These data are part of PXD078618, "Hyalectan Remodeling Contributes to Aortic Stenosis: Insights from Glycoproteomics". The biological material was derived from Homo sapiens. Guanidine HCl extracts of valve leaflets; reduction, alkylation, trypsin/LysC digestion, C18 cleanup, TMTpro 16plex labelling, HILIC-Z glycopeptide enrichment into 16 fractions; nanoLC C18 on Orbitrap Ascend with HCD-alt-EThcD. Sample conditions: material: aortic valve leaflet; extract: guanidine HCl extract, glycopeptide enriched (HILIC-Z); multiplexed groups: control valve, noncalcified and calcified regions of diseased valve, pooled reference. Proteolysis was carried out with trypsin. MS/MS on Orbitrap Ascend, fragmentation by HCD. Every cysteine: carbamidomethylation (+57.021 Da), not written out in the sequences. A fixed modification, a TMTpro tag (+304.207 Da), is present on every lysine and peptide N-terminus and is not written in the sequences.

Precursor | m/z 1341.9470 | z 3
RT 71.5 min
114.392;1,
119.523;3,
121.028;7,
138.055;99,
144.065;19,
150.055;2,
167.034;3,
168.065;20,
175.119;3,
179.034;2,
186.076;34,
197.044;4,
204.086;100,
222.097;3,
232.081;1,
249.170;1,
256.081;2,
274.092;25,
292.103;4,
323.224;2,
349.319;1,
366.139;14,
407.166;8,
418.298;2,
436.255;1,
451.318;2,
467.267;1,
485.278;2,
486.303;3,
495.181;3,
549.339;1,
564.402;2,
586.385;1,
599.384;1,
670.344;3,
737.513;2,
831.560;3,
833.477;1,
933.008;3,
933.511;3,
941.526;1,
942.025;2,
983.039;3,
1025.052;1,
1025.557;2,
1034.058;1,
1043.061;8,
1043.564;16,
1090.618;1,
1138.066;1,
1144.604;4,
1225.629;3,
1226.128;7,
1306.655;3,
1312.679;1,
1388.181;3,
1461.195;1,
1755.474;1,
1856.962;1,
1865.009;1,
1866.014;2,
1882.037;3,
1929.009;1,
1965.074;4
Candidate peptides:
* MIENGSLSFLPTLR plus an N-glycan near 2142 Da; its composition is open, probability 90%
Neutral mass: 4022.819 Da
Annotated peaks: 138.055 HexNAc fragment oxonium | 144.065 HexNAc fragment oxonium | 168.065 HexNAc-2H2O oxonium | 175.119 y1 | 186.076 HexNAc-H2O oxonium | 204.086 HexNAc oxonium | 274.092 NeuAc-H2O oxonium | 292.103 NeuAc oxonium | 366.139 HexHexNAc oxonium | 436.255 b1 | 486.303 y4 | 549.339 b2 | 599.384 y5 | 833.477 y7 | 941.526 Y0++ | 942.025 Y0++ M+1 | 1043.061 Y1++ | 1043.564 Y1++ M+1 | 1090.618 y10 | 1144.604 Y2++ | 1225.629 Y3++ | 1226.128 Y3++ M+1 | 1306.655 Y4++ | 1882.037 Y0